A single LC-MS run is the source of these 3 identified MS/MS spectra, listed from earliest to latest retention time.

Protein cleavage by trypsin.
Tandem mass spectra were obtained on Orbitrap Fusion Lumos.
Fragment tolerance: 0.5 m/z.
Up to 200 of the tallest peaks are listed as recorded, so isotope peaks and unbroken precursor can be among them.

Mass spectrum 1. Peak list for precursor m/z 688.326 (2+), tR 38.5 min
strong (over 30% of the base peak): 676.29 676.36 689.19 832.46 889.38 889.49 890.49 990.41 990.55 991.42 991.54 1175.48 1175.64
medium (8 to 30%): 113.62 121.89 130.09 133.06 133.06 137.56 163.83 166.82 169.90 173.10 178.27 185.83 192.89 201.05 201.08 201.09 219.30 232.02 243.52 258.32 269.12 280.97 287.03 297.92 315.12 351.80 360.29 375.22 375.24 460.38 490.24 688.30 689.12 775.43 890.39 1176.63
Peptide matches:
* AEGGATGGVGEN[+0.9840]LSR (confidence 0.98)
Explained intensity: 41%
Marked peaks: 889.49 y9, 990.55 y10, 676.29 y6, 1175.64 y13, 991.42 y10 13C, 832.46 y8, 890.39 y9 13C, 201.09 b2, 1176.63 y13 13C, 173.10 a2, 375.24 y3, 775.43 y7, 490.24 y4, 315.12 b4

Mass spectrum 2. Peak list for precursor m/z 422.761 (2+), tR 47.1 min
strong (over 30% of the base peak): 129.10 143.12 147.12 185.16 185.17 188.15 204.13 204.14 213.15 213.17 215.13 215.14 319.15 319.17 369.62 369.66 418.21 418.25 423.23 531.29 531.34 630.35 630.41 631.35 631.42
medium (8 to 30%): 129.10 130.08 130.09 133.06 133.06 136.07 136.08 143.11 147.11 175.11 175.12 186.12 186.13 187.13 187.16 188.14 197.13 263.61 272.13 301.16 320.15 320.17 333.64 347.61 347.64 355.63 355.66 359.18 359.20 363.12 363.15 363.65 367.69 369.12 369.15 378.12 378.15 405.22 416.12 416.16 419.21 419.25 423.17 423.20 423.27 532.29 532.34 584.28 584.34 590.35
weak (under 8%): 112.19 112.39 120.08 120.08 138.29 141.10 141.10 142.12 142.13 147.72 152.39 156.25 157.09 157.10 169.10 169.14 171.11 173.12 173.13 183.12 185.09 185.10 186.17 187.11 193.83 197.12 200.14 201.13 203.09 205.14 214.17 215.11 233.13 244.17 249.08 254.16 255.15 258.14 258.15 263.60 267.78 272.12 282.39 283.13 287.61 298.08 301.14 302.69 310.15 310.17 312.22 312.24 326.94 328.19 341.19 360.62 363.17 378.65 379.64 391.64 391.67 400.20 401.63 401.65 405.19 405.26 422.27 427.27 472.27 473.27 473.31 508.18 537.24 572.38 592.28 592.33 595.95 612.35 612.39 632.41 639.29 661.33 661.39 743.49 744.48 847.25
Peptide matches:
* TLVLVN[+0.9840]GK (confidence 0.98)
Explained intensity: 25%
Marked peaks: 204.14 y2, 319.17 y3, 215.14 b2, 630.41 y6, 418.25 y4, 531.34 y5, 129.10 y1-18, 631.35 y6 13C, 147.12 y1, 532.29 y5 13C, 187.13 a2 or y2-17, 419.21 y4 13C, 301.16 y3-18, 197.13 b2-18, 427.27 b4, 743.49 y7

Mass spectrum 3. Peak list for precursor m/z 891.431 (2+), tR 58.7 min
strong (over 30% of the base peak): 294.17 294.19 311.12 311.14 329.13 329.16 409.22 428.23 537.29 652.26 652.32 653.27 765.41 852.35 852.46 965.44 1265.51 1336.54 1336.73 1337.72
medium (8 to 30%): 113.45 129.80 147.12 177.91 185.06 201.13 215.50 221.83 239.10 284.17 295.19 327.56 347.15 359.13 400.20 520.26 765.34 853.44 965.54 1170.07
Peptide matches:
* GSTTVAGQDISLN[+0.9840]QDFK (confidence 0.95)
* GSTTVAGQDISLNQ[+0.9840]DFK (confidence 0.05)
Too few site-determining ions to place the modification firmly.
Explained intensity: 50%
Marked peaks for the first candidate: 652.32 y5, 294.19 y2, 852.46 y7, 1336.73 y12, 1265.51 y11, 537.29 y4, 329.16 b4-18, 1337.72 y12 13C, 428.23 b5-18, 409.22 y3, 653.27 y5 13C, 765.41 y6, 965.44 y8, 520.26 y4-17, 853.44 y7 13C, 347.15 b4, 147.12 y1